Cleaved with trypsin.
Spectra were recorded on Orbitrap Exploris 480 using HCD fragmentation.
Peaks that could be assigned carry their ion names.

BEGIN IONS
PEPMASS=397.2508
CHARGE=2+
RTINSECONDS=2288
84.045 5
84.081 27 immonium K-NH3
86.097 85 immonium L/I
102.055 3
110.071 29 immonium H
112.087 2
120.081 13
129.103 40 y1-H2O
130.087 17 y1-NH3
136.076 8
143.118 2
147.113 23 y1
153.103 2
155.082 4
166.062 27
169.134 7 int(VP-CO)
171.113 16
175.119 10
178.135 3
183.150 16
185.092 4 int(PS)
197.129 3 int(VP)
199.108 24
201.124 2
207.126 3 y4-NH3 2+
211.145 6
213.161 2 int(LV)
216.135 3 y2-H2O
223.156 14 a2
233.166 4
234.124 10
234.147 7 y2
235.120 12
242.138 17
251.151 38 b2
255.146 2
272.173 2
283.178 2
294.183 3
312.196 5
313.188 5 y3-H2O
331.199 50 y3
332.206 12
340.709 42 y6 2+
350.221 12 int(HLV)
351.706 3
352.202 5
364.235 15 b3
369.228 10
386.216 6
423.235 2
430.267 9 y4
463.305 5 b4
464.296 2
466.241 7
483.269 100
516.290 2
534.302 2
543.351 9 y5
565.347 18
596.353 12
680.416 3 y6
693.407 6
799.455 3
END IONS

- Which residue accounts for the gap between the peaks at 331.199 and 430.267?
  Subtraction gives 99.068, which matches the residue mass of valine (V) (99.068).

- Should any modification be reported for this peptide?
  None to report.

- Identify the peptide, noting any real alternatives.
  IHLVPSK
Posterior probability: 99%
Other candidates: none
Further peaks fit a co-eluting peptide: TPIPGGPR/2 at m/z 397.73, with y1 175.119, b2 199.108, y2 272.173, y4 386.216, y5 483.269, y6 596.353, y7 693.407